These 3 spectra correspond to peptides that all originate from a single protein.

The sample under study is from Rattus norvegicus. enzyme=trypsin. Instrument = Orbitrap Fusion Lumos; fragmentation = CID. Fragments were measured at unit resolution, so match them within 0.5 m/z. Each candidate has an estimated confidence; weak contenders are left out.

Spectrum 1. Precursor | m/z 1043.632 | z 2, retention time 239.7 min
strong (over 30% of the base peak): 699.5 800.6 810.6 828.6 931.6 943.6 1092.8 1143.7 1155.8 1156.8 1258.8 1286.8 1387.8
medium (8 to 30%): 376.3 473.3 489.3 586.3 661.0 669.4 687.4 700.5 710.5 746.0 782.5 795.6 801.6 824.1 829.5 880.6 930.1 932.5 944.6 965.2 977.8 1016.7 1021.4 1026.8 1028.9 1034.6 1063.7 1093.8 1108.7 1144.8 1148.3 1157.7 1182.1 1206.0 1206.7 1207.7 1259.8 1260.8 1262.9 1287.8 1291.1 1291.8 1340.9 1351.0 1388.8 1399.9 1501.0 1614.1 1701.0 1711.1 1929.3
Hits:
#1 [+229.1629]-GVSLTLMLVDEPLLK[+229.1629], 0.99
Matched peaks: y1 at 376.3, b3 at 473.3, y2 at 489.3, b4 at 586.3, b5-H2O at 669.4, b5 at 687.4, y4 at 699.5, b6-H2O at 782.5, b6 at 800.6, b6 13C at 801.6, y5-H2O at 810.6, y5 at 828.6, y5 13C at 829.5, b7 at 931.6, b7 13C at 932.5, y6 at 943.6, y6 13C at 944.6, precursor-H2O 2+ at 1034.6, b9 at 1143.7, b9 13C at 1144.8, y8 at 1155.8, b10 at 1258.8, b10 13C at 1259.8, y9 at 1286.8, y9 13C at 1287.8, b11 at 1387.8, b11 13C at 1388.8, y10 at 1399.9, y11 at 1501.0, y12 at 1614.1, y13 at 1701.0, b14 at 1711.1

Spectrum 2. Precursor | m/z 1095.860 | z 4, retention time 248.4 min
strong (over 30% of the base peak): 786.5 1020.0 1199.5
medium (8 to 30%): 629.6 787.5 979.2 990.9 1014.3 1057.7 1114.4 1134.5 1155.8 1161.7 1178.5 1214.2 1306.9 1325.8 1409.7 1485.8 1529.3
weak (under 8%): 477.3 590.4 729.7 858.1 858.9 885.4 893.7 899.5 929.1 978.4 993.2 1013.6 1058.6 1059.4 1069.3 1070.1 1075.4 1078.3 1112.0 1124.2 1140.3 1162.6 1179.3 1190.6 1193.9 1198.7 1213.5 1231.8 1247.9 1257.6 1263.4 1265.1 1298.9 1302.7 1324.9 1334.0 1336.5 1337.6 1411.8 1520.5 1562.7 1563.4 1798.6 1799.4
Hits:
#1 [+229.1629]-AAPGDRTMLDSLWAAAQELQAWK[+229.1629]SPGASLLPVLTK[+229.1629], 0.99
Matched peaks: y2 at 477.3, y3 at 590.4, b10 2+ at 629.6, y5 at 786.5, y5 13C at 787.5, b14 2+ at 858.1, y6 at 899.5, b16 2+ at 929.1, b23 3+ at 990.9, b17 2+ at 993.2, b24 3+ at 1020.0, b18 2+ at 1057.7, b19 2+ at 1114.4, y17 2+ at 1134.5, y28 3+ or b29 3+ at 1161.7, b20 2+ at 1178.5, y18 2+ at 1198.7, b10 at 1257.6, b22 2+ at 1306.9, y11 at 1324.9, y21 2+ at 1334.0, y12 at 1411.8, y25 2+ at 1562.7

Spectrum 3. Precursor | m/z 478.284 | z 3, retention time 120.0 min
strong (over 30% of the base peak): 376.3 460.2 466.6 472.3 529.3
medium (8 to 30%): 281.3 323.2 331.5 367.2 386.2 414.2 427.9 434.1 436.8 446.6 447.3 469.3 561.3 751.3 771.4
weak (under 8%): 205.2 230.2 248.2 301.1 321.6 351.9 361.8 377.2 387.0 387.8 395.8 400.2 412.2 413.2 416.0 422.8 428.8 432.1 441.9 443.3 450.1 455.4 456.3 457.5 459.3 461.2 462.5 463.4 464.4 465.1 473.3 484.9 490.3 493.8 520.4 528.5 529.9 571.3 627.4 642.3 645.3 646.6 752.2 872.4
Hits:
#1 [+229.1629]-LIDAETNAK[+229.1629], 0.99
Matched peaks: y3 2+ at 281.3, y4 2+ at 331.5, y1 at 376.3, b5 2+ at 386.2, b6-H2O 2+ at 427.9, b6 2+ at 436.8, y2 at 447.3, precursor-H2O 3+ at 472.3, b8 2+ at 529.3, y3 at 561.3, b3 at 571.3, b4 at 642.3, b5 at 771.4, b6 at 872.4

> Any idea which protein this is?
Triokinase/FMN cyclase (Tkfc, Q4KLZ6).

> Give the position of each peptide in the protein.
GVSLTLMLVDEPLLK (311-325), LIDAETNAK (326-334), AAPGDRTMLDSLWAAAQELQAWKSPGASLLPVLTK (488-522).

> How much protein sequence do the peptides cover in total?
Out of 578 residues, 59; that is 10%.